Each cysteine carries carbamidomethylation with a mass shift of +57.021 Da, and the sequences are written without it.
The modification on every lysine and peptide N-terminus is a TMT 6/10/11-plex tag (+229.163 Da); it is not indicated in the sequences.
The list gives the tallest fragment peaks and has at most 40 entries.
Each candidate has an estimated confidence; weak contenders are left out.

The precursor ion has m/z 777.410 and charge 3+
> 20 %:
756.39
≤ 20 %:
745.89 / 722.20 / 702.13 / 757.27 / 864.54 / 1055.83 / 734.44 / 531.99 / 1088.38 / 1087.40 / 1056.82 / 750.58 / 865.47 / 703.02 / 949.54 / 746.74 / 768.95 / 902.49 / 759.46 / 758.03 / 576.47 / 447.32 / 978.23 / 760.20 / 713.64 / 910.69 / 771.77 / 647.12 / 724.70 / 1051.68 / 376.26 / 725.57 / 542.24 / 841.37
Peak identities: 531.99 y(5)++, 864.54 b(5), 865.47 b(5) isotope
Proposed peptide: EQVYDAM[+15.9949]GEKEEAK
Confidence: fairly confident, 90%
Elemental formula: C92[13C]12H167N20[15N]3O34S
Monoisotopic mass: 2329.2080 Da
Share of listed intensity explained: 6%
Species: Homo sapiens
Measured neutral mass: 2329.208 Da

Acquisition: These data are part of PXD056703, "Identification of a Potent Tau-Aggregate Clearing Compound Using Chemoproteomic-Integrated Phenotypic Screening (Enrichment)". The sample analysed here came from Homo sapiens. Digestion protease: trypsin. Spectra were acquired by CID fragmentation; the instrument was Orbitrap Fusion Lumos. Expect fragment mass errors of up to 0.5 m/z.